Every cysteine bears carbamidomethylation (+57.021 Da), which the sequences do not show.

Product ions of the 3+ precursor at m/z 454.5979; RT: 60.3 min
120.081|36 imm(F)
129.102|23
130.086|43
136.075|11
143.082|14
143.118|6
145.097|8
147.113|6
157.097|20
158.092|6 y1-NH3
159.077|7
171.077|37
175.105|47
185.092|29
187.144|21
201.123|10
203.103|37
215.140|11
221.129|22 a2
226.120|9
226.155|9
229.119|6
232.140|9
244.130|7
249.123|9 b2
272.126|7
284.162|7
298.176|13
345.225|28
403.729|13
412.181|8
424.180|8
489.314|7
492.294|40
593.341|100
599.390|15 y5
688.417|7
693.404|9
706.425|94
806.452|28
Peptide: TFTGLDKPLTIR
Assignment confidence: 0.60
Also possible: none
Observed mass: 1360.772 Da

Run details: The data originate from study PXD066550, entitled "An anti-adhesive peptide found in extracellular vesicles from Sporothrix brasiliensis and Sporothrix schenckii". Organism(s): Sporothrix sp. EVs lyophilized, bead-lysed in 8 M urea, reduced (DTT), alkylated (iodoacetamide), trypsin-digested, stage-tip desalted; nanoLC C18 90-min gradient on Orbitrap Exploris 480, DDA with HCD. Peptides were produced with trypsin as the protease. Spectra were acquired by HCD fragmentation; the instrument was Orbitrap Exploris 480.